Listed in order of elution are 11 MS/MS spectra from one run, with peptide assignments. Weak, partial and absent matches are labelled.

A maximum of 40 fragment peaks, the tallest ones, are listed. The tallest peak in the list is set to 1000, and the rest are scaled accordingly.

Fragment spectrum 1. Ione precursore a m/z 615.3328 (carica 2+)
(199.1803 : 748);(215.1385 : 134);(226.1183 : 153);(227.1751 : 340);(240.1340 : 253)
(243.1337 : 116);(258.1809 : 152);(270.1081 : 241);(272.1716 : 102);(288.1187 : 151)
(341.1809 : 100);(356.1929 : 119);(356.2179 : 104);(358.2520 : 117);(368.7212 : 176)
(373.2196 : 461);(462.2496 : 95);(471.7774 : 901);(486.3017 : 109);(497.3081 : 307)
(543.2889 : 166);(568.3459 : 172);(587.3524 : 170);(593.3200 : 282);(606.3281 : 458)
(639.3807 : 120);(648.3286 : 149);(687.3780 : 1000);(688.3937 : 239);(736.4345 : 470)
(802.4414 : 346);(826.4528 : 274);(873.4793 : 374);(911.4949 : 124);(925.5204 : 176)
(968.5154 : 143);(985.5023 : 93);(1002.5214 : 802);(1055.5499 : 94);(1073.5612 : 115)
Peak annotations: {"b2": 215.14, "y2": 272.17, "y3-NH3": 356.19, "y3": 373.22, "p-H2O^2": 606.33, "b10": 1055.55}
Plausible peptides:
1) TIVEIGPM[Oxidation]TPR (90%)
Matched intensity: 13%
Probable co-eluting peptide: LIEANTTIPTR (2+), giving b2 227.18, b3 356.22, y4 486.30, y5 587.35, y7 802.44, y8 873.48, y9 1002.52

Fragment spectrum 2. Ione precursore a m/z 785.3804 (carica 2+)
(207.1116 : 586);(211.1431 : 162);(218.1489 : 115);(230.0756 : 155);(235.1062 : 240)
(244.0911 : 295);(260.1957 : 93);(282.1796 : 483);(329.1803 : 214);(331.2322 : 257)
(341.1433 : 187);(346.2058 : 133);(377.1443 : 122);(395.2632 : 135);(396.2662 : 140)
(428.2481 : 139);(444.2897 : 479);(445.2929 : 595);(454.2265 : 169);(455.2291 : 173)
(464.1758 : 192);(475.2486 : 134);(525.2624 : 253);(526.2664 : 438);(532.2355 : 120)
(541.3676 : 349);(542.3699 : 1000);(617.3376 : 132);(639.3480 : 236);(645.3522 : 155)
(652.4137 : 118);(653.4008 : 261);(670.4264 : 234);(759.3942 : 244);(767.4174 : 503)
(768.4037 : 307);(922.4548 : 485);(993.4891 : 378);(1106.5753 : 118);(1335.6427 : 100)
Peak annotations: {"a2": 207.11, "y2": 218.15, "b2": 235.11, "y3-NH3": 329.18, "y3": 346.21, "FND internal": 377.14, "b4": 464.18, "y4": 475.25, "y6": 645.35, "y7": 759.39, "y8": 922.45, "y9": 993.49, "y10": 1106.58, "y12": 1335.64}
Plausible peptides:
1) SFNDLAYNGLEQAK (99%)
Matched intensity: 30%

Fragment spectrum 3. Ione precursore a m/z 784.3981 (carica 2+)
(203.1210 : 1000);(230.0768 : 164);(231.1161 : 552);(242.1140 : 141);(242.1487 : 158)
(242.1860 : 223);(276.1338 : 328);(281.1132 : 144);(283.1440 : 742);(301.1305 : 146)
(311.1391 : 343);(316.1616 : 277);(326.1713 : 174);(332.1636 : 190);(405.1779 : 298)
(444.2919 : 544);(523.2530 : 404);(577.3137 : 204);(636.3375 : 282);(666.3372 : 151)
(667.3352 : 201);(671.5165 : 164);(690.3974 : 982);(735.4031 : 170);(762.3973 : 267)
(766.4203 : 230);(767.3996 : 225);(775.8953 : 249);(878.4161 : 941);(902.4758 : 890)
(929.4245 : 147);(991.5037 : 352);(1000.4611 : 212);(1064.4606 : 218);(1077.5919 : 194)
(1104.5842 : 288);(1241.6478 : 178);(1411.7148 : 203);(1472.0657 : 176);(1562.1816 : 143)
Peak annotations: {"a2": 203.12, "b2": 231.12, "y2": 281.11, "b3": 332.16, "y4": 523.25, "y5": 636.34, "y6": 735.40}
Plausible peptides:
1) MVTSANTGAVLKNDF (90%)
Matched intensity: 21%

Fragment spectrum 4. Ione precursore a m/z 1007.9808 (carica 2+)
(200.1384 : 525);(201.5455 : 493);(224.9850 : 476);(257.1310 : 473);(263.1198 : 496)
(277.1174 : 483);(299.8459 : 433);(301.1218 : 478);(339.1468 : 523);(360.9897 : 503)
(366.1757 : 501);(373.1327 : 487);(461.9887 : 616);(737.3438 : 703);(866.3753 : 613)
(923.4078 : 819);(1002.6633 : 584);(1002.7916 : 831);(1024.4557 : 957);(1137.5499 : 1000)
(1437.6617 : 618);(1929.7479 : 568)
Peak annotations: {"EEN internal": 373.13, "y6": 737.34, "y7": 866.38, "y8": 923.41, "y9": 1024.46, "y10": 1137.55, "y13": 1437.66}
Plausible peptides:
1) VAMFENSVITGEENFAEK (90%)
Matched intensity: 39%

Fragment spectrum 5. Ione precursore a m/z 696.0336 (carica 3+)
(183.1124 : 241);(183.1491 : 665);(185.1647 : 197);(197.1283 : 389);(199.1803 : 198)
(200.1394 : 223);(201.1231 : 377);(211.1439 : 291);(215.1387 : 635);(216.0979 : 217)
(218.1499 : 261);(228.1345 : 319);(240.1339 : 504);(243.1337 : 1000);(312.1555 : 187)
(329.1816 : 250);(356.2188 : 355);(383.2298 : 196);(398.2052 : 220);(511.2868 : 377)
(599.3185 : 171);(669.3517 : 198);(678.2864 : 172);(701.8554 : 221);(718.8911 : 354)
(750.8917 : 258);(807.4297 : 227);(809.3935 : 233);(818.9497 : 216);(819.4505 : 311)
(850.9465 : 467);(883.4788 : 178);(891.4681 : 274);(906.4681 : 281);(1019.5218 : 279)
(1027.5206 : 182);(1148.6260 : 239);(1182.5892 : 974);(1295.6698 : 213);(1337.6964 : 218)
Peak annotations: {"b3-H2O": 240.13, "y12-CH4SO^2": 718.89, "y12^2": 750.89, "y13^2": 807.43, "y14-CH4SO^2": 818.95, "y14-CH4SO^2 iso1": 819.45, "y14^2": 850.95, "y15-NH3^2": 906.47, "y11-CH4SO": 1337.70}
Plausible peptides:
1) GTVQSIVTIQRPFSMFM[Oxidation]K (35%)
2) GTVQSIVTIQRPFSM[Oxidation]FMK (25%)
3) none of these (40%)
The peaks do not settle the modification site.

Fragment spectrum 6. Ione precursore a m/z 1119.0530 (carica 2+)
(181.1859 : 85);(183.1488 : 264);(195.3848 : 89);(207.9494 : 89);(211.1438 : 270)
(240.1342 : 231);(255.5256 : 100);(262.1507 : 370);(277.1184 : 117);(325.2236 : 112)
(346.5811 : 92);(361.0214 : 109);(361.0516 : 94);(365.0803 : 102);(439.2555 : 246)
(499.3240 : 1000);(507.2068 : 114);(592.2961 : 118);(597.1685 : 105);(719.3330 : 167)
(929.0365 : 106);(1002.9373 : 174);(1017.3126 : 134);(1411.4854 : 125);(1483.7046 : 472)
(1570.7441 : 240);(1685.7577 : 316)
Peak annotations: {"y2": 262.15, "b4": 439.26, "y7": 719.33, "y13": 1483.70, "y14": 1570.74, "y15": 1685.76}
Plausible peptides:
1) VEPLLDSPYIEYVGEVGDSR (90%)
Matched intensity: 33%

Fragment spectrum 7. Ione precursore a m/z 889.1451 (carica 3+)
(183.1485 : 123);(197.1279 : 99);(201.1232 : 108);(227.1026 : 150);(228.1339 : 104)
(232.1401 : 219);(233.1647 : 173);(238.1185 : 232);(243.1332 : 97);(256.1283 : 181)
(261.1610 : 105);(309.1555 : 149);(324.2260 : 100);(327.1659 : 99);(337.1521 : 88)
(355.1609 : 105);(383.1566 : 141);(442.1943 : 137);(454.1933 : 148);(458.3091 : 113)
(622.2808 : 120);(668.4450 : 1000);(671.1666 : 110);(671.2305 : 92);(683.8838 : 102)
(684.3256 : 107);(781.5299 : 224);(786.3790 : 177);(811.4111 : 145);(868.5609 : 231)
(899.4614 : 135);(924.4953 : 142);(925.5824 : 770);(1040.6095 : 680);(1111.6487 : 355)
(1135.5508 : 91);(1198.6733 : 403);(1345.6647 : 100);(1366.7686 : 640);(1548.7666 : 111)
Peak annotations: {"SL internal": 201.12, "PE internal": 227.10, "y2": 232.14, "a2": 233.16, "SAP-H2O internal": 238.12, "EL internal": 243.13, "SAP internal": 256.13, "b2": 261.16, "LPI internal": 324.23, "SAPA internal": 327.17, "PASAD internal": 442.19, "y4": 458.31, "y6": 668.45, "y14^2": 683.88, "y7": 781.53, "b7": 786.38, "y8": 868.56, "b8": 899.46, "y9": 925.58, "y10": 1040.61, "y11": 1111.65, "y12": 1198.67, "y14": 1366.77}
Plausible peptides:
1) FLQNGPELLESAPASADGSLPILLGR (99%)
Matched intensity: 77%

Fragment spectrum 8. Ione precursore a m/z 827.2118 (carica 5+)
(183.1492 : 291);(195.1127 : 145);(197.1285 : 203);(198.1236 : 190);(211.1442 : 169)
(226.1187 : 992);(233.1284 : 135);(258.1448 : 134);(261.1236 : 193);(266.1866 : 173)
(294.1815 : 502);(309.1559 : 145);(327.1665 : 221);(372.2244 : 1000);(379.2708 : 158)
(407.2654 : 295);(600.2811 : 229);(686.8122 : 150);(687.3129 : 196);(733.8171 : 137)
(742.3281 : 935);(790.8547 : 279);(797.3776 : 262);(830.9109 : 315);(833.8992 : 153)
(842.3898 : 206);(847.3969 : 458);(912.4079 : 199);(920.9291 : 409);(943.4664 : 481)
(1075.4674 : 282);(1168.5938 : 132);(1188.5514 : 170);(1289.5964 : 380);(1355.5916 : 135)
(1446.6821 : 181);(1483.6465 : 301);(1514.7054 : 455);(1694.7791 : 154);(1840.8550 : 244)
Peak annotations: {"PI-CO internal": 183.15, "PP internal": 195.11, "PV internal": 197.13, "QP-CO internal": 198.12, "PI internal": 211.14, "QP internal": 226.12, "y2-NH3": 258.14, "PPV internal": 294.18, "PQT-H2O internal": 309.16, "PQT internal": 327.17, "y3": 372.22, "PPVI internal": 407.27, "b12-NH3^2": 733.82, "b12^2": 742.33, "b13^2": 790.85, "y14^2": 830.91, "b7": 842.39, "b14^2": 847.40, "b15-NH3^2": 912.41, "b15^2": 920.93, "y16^2": 943.47, "y10": 1168.59, "b11": 1355.59, "y12": 1446.68, "b12": 1483.65, "b15": 1840.86}
Plausible peptides:
1) YNAGLHWDHFNQPIFPPVIPQTLYDAVRPEEDPQK (90%)
Matched intensity: 74%

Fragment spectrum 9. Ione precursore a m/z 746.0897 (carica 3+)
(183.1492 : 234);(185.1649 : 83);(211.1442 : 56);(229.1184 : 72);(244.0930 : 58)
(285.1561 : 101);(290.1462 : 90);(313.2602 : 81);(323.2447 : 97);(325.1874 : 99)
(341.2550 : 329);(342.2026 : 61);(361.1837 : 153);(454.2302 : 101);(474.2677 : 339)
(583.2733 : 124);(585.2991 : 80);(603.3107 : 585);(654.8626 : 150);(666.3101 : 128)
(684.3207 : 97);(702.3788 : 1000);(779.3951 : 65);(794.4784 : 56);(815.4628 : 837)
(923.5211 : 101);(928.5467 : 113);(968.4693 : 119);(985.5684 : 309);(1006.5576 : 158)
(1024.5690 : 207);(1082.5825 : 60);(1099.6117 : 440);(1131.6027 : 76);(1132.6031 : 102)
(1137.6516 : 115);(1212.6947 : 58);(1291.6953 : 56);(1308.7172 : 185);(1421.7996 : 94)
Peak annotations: {"b4-NH3^2": 211.14, "VE internal": 229.12, "NE internal": 244.09, "ING internal": 285.16, "y2": 290.15, "a3": 313.26, "b3-H2O": 323.24, "PLN internal": 325.19, "b3": 341.26, "LVE internal": 342.20, "y3": 361.18, "PLNE internal": 454.23, "y4": 474.27, "PLNEE internal": 583.27, "y5-H2O": 585.30, "y5": 603.31, "b12^2": 654.86, "PLNEET internal": 684.32, "y6": 702.38, "b7": 794.48, "y7": 815.46, "b8": 923.52, "y8": 928.55, "y9": 985.57, "b9-H2O": 1006.56, "b9": 1024.57, "y10-NH3": 1082.58, "y10": 1099.61, "b10": 1137.65, "y11": 1212.69, "b12-NH3": 1291.70, "b12": 1308.72, "b13": 1421.80}
Plausible peptides:
1) KIVPLNEETINGLLVELADR (99%)
Matched intensity: 89%

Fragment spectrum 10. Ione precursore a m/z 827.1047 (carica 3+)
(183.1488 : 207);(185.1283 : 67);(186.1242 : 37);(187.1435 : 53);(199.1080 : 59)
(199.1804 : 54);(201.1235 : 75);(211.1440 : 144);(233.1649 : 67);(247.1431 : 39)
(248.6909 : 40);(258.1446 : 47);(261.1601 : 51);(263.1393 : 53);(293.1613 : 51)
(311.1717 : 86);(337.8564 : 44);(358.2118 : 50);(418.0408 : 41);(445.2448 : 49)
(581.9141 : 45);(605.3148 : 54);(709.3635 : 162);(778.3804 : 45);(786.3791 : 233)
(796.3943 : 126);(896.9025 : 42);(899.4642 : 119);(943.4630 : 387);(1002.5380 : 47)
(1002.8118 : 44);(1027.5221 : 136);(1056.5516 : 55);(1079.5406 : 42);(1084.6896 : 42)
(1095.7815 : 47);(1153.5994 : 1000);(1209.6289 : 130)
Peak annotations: {"PI-CO internal": 183.15, "LS internal": 201.12, "PI internal": 211.14, "IF-CO internal": 233.16, "IF internal": 261.16, "PIF internal": 358.21, "PIFS internal": 445.24, "y7": 709.36, "y8-H2O": 778.38, "b8": 786.38, "y8": 796.39, "b9": 899.46, "y9": 943.46, "b10": 1027.52, "y10": 1056.55, "y11": 1153.60, "b12-H2O": 1209.63}
Plausible peptides:
1) WPVSSTAGLQLSVPIFSGFATSAR (90%)
Matched intensity: 75%

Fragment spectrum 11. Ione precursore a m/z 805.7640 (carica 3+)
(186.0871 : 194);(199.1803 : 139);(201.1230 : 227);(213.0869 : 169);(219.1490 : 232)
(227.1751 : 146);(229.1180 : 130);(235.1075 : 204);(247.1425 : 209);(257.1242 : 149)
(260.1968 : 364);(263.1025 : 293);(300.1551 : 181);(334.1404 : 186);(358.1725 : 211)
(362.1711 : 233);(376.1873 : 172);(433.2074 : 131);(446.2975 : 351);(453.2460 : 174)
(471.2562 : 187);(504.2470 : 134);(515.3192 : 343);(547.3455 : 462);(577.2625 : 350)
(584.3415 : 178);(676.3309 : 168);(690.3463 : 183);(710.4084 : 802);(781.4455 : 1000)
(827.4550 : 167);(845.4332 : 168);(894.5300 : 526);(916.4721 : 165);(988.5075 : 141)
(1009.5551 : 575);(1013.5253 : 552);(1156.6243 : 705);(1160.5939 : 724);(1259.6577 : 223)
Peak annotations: {"GQ internal": 186.09, "LL-CO internal": 199.18, "DL-CO internal": 201.12, "FV-CO internal": 219.15, "LL internal": 227.18, "DL internal": 229.12, "AY internal": 235.11, "FV internal": 247.14, "AGQ internal": 257.12, "y2": 260.20, "FD internal": 263.10, "DLA internal": 300.16, "EGF internal": 334.14, "b4": 358.17, "VFD internal": 362.17, "FDL internal": 376.19, "EGFV internal": 433.21, "y4": 446.30, "b5-H2O": 453.25, "b5": 471.26, "y5": 547.35, "b6": 584.34, "y6": 710.41, "y7": 781.45, "b8": 827.46, "y8": 894.53, "y16^2": 916.47, "y9": 1009.56, "b10": 1013.53, "y10": 1156.62, "b11": 1160.59, "b12": 1259.66}
Plausible peptides:
1) TAGQLLKDEGFVFDLAYTSVLK (99%)
Matched intensity: 86%

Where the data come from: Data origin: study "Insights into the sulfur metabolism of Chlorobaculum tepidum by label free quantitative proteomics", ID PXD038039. Species sampled: Chlorobaculum tepidum TLS. Protein digestion was performed with trypsin. The technique used to fragment the peptides was HCD.